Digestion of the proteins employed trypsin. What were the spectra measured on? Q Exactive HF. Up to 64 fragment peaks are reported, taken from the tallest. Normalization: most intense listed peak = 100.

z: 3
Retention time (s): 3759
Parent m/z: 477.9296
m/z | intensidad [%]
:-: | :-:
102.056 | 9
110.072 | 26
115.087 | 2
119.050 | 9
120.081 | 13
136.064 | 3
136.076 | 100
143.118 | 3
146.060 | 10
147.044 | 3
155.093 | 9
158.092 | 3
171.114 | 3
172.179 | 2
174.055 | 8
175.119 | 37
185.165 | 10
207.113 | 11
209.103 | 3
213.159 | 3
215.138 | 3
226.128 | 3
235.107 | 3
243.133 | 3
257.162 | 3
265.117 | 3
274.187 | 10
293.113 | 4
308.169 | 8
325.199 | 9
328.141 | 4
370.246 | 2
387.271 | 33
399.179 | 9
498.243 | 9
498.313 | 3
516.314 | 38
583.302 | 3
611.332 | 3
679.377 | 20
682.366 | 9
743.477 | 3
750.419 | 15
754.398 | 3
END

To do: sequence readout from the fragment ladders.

The precursor has m/z 477.9296 and charge 3+, which gives a neutral mass of 1430.767 Da.

The y ions, taken from the C-terminus, build up from water plus a proton (19.018):
y1 175.119: +156.101 = R
y2 274.187: +99.068 = V
y3 387.271: +113.084 = L/I
y4 516.314: +129.043 = E
y5 679.377: +163.063 = Y
y6 750.419: +71.042 = A
From the final y ion to the whole peptide (MH+): 681.36 = a gap (residues unknown)

The b-ion series, read from the N-terminus, with a start of 1.007 (one proton):
b2 171.114: +170.107 = maybe A + V, or G + L/I; order not shown
b3 308.169: +137.055 = H
b4 498.243: +190.074 = W(+3.99)
b5 611.332: +113.089 = L/I
b6 682.366: +71.034 = A

Together the steps give [170.107]HW[+3.9949]LAAYELVR, with each open stretch written as its mass. Mass does not tell L from I, so L stands for either.

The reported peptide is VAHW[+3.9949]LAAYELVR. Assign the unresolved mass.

170.107 Da is VA, whose residues add up to 170.106.
Peptide mass: 1430.767 Da (calculated).

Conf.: very likely, 90%
Peaks accounted for:
102.06	imm E
110.07	imm H
136.08	imm Y
143.12	a(2)
158.09	y(1)-NH3
171.11	b(2)
175.12	y(1)
185.17	LV-CO internal
207.11	AY-CO internal
209.10	AH internal
213.16	LV internal
215.14	EL-CO internal
235.11	AY internal
243.13	EL internal
257.16	y(2)-NH3
265.12	YE-CO internal
274.19	y(2)
293.11	YE internal
308.17	b(3)
328.14	HW[+3.9949] internal
370.25	y(3)-NH3
387.27	y(3)
399.18	AHW[+3.9949] internal
498.24	b(4)
516.31	y(4)
611.33	b(5)
679.38	y(5)
682.37	b(6)
750.42	y(6)